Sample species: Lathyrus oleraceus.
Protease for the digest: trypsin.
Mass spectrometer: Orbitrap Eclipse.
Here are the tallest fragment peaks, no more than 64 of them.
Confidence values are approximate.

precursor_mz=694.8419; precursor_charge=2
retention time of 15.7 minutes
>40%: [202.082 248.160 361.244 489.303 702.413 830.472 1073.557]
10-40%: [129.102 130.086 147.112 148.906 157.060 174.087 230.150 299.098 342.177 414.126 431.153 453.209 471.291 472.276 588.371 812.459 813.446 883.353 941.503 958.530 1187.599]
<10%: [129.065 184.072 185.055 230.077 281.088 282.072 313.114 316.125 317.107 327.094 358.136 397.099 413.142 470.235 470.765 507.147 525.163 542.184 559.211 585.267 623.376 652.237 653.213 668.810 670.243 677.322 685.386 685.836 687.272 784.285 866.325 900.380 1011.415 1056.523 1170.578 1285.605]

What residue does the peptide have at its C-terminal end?
K, lysine.

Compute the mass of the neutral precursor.
1387.669 Da, i.e. (m/z − 1.00728) × 2.

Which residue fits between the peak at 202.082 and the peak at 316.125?
Delta = 114.043; match: asparagine (N) (residue mass 114.043).

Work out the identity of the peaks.
y1 +K at 147.112 | y2 +T at 248.160 | y3 +I at 361.244 | y4 +Q at 489.303 | y5 +V at 588.371 | y6 +N at 702.413 | y7 +Q at 830.472 | y8 +Q at 958.530 | y9 +D at 1073.557 | y10 +N at 1187.599 | b2 +NS at 202.082 | b3 +N at 316.125 | b4 +D at 431.153 | b5 +Q at 559.211 | b6 +Q at 687.272 | b8 +NV at 900.380 | y1-H2O at 129.102 | y1-NH3 at 130.086 | y2-H2O at 230.150 | y4-H2O at 471.291 | y4-NH3 at 472.276 | y6-NH3 at 685.386 | y7-H2O at 812.459 | y7-NH3 at 813.446 | y8-NH3 at 941.503 | y8-H2O^2 at 470.765 | y9-NH3 at 1056.523 | y10-NH3 at 1170.578 | b2-H2O at 184.072 | b2-NH3 at 185.055 | b3-NH3 at 299.098 | b4-H2O at 413.142 | b4-NH3 at 414.126 | b5-NH3 at 542.184 | b6-NH3 at 670.243 | b7-NH3 at 784.285 | b8-NH3 at 883.353 | b9-NH3 at 1011.415 | a2 at 174.087 | prec-H2O^2 at 685.836 | int. ND at 230.077 | int. SND at 317.107 | int. QNV at 342.177 | int. NDQ at 358.136 | int. QQNV at 470.235

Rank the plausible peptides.
NSNDQQNVQITK (confidence 0.99)

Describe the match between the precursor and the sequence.
Error in ppm: +0.1 (calculated m/z 694.8419).

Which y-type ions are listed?
y1, y2, y3, y4, y5, y6, y7, y8, y9 and y10.

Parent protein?
Protein NEOXANTHIN-DEFICIENT 1 (KIW84_010045, A0A9D5BB09, Pisum sativum), residues 174 to 185.